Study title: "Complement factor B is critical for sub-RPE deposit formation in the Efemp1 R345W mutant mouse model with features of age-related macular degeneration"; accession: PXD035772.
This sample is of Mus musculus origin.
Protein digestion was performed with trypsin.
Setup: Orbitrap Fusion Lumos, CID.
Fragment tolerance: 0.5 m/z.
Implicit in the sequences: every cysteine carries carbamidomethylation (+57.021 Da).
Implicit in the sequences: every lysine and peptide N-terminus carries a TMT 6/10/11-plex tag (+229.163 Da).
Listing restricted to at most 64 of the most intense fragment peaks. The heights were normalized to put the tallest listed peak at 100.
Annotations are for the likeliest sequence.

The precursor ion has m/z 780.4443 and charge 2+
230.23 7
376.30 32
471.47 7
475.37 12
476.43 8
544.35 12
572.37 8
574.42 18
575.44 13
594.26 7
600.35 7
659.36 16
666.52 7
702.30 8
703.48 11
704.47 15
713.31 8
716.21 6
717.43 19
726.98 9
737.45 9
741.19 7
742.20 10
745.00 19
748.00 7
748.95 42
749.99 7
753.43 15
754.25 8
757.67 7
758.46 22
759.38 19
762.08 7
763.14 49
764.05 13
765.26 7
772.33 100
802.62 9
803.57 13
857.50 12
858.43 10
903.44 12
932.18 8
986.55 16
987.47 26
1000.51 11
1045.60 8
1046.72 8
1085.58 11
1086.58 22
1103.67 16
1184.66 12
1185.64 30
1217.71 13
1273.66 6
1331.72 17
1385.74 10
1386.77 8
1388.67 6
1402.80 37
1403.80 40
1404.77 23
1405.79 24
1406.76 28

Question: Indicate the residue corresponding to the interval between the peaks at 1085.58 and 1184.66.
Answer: The spacing of 99.08 matches valine (V), whose residue mass is 99.07.

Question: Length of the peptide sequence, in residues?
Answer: 11 amino acid residues.

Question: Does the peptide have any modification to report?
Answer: No modifications to list.

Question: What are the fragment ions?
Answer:
  376.30 y1+
  475.37 y2+
  544.35 a4+
  572.37 b4+
  574.42 y3+
  703.48 y4+
  741.19 b6-NH3+
  758.46 b6+
  772.33 parent-NH3++
  802.62 y5+
  857.50 b7+
  986.55 b8+
  1045.60 y8+
  1085.58 b9+
  1184.66 b10+

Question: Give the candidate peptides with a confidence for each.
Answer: NNGGGEVEVVK
Confidence: near certain

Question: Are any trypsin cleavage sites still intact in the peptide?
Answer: Missed cleavages: none.

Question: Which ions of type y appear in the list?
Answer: y1, y2, y3, y4, y5 and y8.